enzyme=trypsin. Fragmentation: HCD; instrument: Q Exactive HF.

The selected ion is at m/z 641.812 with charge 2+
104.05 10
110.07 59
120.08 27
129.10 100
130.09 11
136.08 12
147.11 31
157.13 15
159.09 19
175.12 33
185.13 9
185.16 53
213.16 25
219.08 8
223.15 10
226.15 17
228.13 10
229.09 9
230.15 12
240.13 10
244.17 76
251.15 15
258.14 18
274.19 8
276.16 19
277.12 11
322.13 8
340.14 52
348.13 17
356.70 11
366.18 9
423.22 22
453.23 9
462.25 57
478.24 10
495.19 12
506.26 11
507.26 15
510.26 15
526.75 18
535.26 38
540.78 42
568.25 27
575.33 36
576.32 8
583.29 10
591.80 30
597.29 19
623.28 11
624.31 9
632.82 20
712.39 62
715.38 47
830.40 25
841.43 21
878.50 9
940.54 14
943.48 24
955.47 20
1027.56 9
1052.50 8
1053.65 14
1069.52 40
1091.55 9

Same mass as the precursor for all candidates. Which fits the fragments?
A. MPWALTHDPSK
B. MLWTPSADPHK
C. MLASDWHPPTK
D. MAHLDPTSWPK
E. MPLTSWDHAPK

D, that is, MAHLDPTSWPK.

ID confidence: 0.90
Ion assignments: y1-18 (129.10); y2 (244.17); immonium H (110.07); b3 (340.14); y6 (715.38); y9(2+) (540.78); y1 (147.11); b5 (568.25); y7 (830.40); y8 (943.48); immonium W (159.09); y2-18 (226.15); y1-17 (130.09); immonium M (104.05); HLD internal (366.18); b4 (453.23); b3-18 (322.13)